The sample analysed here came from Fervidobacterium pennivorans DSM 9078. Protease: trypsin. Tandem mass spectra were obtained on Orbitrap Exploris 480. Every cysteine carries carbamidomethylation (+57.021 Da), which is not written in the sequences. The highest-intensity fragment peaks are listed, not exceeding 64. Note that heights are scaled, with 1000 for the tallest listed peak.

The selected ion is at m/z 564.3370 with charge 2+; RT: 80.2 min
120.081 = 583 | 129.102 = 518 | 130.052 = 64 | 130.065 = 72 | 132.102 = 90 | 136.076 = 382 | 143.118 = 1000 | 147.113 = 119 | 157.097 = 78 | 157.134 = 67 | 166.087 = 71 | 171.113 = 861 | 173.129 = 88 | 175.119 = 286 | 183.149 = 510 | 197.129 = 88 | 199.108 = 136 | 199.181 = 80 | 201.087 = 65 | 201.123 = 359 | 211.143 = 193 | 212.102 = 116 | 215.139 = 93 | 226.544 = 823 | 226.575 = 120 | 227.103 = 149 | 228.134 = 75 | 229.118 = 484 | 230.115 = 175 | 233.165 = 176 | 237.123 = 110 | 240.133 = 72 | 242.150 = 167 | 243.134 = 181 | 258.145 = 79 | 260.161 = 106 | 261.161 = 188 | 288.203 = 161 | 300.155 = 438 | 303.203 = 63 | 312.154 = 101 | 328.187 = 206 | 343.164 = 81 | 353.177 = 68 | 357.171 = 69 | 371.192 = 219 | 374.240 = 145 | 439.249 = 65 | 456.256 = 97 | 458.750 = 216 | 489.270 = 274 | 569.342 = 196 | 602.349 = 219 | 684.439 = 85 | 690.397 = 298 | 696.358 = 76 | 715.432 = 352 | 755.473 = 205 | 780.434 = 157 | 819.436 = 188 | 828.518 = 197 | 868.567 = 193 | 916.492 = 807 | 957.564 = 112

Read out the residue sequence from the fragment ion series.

Precursor (2+) at m/z 564.3370: neutral mass 1126.659 Da.

y fragments, read from the C-terminus, starting with one water and one proton (19.018):
y1 147.113: +128.095 = K
y? 303.203: +156.090 = a gap, perhaps R, or G + V
y? 374.240: +71.037 = A
y? 489.270: +115.030 = D
y? 602.349: +113.079 = L/I
y? 715.432: +113.083 = L/I
y? 828.518: +113.086 = L/I
y? 957.564: +129.046 = E
The gap from the last y ion to the whole peptide (MH+) is 170.10, which corresponds to a gap, perhaps A + V, or G + L/I

b ladder as read from the N-terminus, with a proton (1.007) as the base:
b2 171.113: +170.106 = a gap, perhaps A + V, or G + L/I
b3 300.155: +129.042 = E

From these steps alone: [170.106 Da]ELLLDA[156.090 Da]K. Each L may be isoleucine.

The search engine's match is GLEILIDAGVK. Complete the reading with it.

Gap 170.106 -> GL (170.106)
Gap 156.090 -> GV (156.090)
The peptide's calculated mass is 1126.660 Da.

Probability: 99%
Labelled peaks:
- a2, 143.118
- b2, 171.113
- y1-H2O, 129.102
- b3, 300.155
- y7, 715.432
- y5, 489.270
- y6, 602.349
- y8, 828.518
- y4, 374.240
- y1, 147.113
- y9, 957.564
- internal DAGV, 343.164
- internal AGV, 228.134
- y3, 303.203